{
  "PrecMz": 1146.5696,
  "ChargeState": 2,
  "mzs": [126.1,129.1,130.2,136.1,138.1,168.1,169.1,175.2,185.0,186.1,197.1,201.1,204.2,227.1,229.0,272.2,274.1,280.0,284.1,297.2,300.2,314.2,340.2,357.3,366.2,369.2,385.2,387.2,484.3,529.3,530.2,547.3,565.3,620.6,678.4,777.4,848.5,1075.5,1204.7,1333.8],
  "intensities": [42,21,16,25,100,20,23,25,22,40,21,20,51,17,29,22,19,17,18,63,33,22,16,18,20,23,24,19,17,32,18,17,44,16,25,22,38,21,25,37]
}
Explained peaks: 136.1: imm(Y); 169.1: b2; 175.2: y1; 274.1: y2; 297.2: b3; 314.2: y3-NH3; 385.2: y4-NH3; 529.3: b5-H2O; 547.3: b5 or y5-H2O; 565.3: y5; 678.4: y6; 777.4: y7; 848.5: y8; 1204.7: y11; 1333.8: y12
Rank 1: (-nh3)-QGQYSPMAIEEQVAVIYAGVR
Estimated confidence: 99%
Other candidates: none
PTMs: ammonia loss on the N-terminus
Explained intensity: 40%
Source protein: ATP synthase F(1) complex subunit alpha, mitochondrial (Atp5f1a, Q03265)
Protein positions: 473-493
Taxon: Mus musculus
Stretches of unproven order: Q1-G2, Y4-I9, E11-V13, Y17-G19

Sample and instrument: The sample originates from Mus musculus. For these measurements the instrument was Orbitrap Fusion Lumos. Fragment masses are of low resolution, good to about 0.5 m/z.